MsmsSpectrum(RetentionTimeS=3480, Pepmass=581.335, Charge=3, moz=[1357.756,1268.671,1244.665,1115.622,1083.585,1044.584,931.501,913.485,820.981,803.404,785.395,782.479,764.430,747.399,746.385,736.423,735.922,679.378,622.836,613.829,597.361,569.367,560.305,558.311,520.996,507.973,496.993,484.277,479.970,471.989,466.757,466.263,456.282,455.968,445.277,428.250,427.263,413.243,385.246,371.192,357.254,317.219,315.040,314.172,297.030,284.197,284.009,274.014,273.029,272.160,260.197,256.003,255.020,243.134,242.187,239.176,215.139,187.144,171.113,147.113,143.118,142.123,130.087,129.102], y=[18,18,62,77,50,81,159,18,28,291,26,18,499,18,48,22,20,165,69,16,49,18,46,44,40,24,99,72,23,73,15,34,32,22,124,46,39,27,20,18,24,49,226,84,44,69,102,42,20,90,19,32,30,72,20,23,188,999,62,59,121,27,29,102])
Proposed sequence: TLGILEALKGWDQGLK - firm
PTMs: none; Elemental formula: C80H132N20O23; Calculated monoisotopic mass: 1740.9774 Da; Backbone bonds with an ion: 15 of 15; Organism: Homo sapiens
What each peak is: 187.144 a2, 764.430 y14(2+), 803.404 y7, 215.139 b2, 679.378 y12(2+), 931.501 y8, 445.277 y4, 143.118 internal LG-CO, 129.102 y1-H2O, 272.160 b3, 314.172 internal LEA, 1044.584 y9, 1115.622 y10, 243.134 internal LE, 284.197 internal LGI, 622.836 y11(2+), 1244.665 y11, 171.113 internal LG, 147.113 y1, 317.219 y3, 746.385 y6, 428.250 y4-NH3, 560.305 y5, 558.311 y10(2+), 130.087 y1-NH3, 820.981 y15(2+), 413.243 internal GILE, 785.395 y7-H2O, 736.423 y13(2+) iso1, 735.922 y13(2+), 242.187 y2-H2O, 385.246 b4, 260.197 y2, 1357.756 y12, 913.485 y8-H2O, 613.829 y11-H2O(2+)

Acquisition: The sample was taken from Homo sapiens. Fragmented using HCD.